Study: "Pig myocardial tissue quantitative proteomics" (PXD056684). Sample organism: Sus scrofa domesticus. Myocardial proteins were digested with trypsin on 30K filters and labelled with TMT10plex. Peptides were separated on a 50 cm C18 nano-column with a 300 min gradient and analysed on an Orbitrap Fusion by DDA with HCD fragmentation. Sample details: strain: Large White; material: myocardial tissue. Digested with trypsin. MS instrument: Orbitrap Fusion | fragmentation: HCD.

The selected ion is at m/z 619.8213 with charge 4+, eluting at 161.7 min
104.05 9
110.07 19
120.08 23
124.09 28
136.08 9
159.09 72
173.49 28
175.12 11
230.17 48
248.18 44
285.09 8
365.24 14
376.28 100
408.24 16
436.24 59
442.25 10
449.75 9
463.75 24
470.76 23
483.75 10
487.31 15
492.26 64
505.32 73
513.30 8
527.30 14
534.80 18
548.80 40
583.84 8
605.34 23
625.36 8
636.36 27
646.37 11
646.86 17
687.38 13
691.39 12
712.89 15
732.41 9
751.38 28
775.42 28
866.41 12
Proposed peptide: (+229.16)-YPIEH(+57.02)GIITNWDDMEK(+229.16), leaning, 75%
Fragment ions:
104.05 → immonium M
110.07 → immonium H
136.08 → immonium Y
159.09 → immonium W
230.17 → intact tag
365.24 → a_1
376.28 → y_1
463.75 → b_5 2+
487.31 → y_2-H2O
492.26 → b_6 2+
505.32 → y_2
548.80 → b_7 2+
605.34 → b_8 2+
636.36 → y_3
646.86 → b_9-H2O 2+
712.89 → b_10 2+
732.41 → b_4
751.38 → y_4
866.41 → y_5